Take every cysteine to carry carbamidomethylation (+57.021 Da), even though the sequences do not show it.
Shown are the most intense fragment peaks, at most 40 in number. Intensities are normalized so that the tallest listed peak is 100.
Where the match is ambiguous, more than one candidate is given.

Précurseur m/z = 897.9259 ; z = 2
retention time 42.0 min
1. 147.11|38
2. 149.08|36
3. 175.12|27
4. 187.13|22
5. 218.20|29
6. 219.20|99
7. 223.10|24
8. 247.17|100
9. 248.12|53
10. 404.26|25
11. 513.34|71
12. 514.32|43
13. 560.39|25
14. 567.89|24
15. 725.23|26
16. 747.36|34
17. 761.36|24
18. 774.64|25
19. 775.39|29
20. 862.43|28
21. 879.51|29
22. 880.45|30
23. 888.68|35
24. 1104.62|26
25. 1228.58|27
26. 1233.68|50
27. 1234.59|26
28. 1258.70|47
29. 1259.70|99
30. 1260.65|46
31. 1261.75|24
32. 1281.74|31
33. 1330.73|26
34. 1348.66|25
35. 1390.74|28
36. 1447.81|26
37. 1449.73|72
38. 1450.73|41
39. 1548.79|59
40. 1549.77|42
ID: FVVTDELEDRDEEAK
Reliability: 99%
Modifications: none | Elemental formula: C76H119N19O31 | Calculated mass: 1793.8319 Da | Precursor mass error: +3.0 ppm | Backbone bonds with an ion: 9 of 14 | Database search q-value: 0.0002 | Protein: ABC transporter, putative (TB927.1.4420, Q4GYD6) | Position in protein: 85-99 | Protein's organism: Trypanosoma brucei | Precursor neutral mass: 1793.837 Da
Fragment annotation:
147.11	y1
218.20	y2
219.20	a2
247.17	b2
725.23	y12(2+) or b12(2+)
747.36	y6
862.43	y7
888.68	parent-18(2+)
1104.62	y9
1233.68	y10
1234.59	y10 isotope
1348.66	y11
1449.73	y12
1450.73	y12 isotope
1548.79	y13
1549.77	y13 isotope

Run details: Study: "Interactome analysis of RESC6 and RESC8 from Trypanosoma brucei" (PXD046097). organism=Trypanosoma brucei. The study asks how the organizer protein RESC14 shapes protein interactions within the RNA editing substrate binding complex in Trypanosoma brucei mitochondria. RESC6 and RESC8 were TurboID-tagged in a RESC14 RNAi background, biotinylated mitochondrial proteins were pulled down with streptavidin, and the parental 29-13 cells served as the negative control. Experimental condition: strain: procyclic form 29-13; material: mitochondrial extract; extract: streptavidin pulldown of biotinylated proteins; genotype: RESC8-TurboID, RESC14 RNAi. Protease for the digest: trypsin. Instrument = Orbitrap Fusion Lumos; fragmentation = HCD. Fragment tolerance: 0.5 m/z.